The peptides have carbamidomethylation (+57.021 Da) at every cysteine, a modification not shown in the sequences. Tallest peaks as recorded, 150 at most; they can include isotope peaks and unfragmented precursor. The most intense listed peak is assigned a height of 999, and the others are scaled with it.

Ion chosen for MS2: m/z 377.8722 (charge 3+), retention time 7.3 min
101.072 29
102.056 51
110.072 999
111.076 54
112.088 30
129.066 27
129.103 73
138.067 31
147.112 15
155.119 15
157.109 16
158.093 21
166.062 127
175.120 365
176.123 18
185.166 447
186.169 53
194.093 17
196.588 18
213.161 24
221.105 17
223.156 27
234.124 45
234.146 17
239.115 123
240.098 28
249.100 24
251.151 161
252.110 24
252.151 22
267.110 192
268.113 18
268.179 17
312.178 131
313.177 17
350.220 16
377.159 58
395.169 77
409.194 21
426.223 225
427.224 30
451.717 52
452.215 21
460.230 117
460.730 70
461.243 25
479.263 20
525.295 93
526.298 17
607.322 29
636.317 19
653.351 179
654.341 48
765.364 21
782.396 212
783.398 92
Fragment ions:
y_1 175.12
y_2 312.18
y_3 426.22
y_4 525.30
y_5 653.35
y_6 782.40
y_7^2+ 460.23
b_2 213.16
b_3 350.22
b_4 479.26
b_5 607.32
y_1-18 157.11
y_1-17 158.09
y_3-17 409.19
y_6-17 765.36
y_7-17^2+ 451.72
a_2 185.17
int IH-28 223.16
int HE-28 239.12
int HE-18 249.10
int IH 251.15
int NH 252.11
int HE 267.11
int HEQ-18 377.16
int HEQ 395.17
Imm-Q 101.07
Imm-E 102.06
Imm-H 110.07
Imm-R-17 112.09
Imm-H M+1 111.08
y_1 M+1 176.12
a_2 M+1 186.17
int HE M+1 268.11
y_3 M+1 427.22
y_7-17^2+ M+1 452.22
y_7^2+ M+1 460.73
y_4 M+1 526.30
y_6 M+1 783.40
Sequences that fit:
- VIHEQVNHR (0.99)
Modified residues: none
Chemical formula: C48H78N18O14
Mass error: +0.2 ppm
Share of listed intensity explained: 88%
Bonds covered: 7 of 8
Protein match: DNA topoisomerase 2-alpha (TOP2A, P11388)
Protein positions: 288-296
Precursor neutral mass: 1130.595 Da
Residues whose order the peaks leave open: V1-I2

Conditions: Species: Homo sapiens. Recorded for this sample: strain: HEK293T; material: cell lysate; genotype: transient expression of GFP-TLNRD1; treatment: GFP-TLNRD1 bait; medium: DMEM with 10% fetal bovine serum; extract: GFP-Trap pulldown. The peptides result from digestion with trypsin. Fragment spectra were generated by HCD and measured on Orbitrap Fusion Lumos.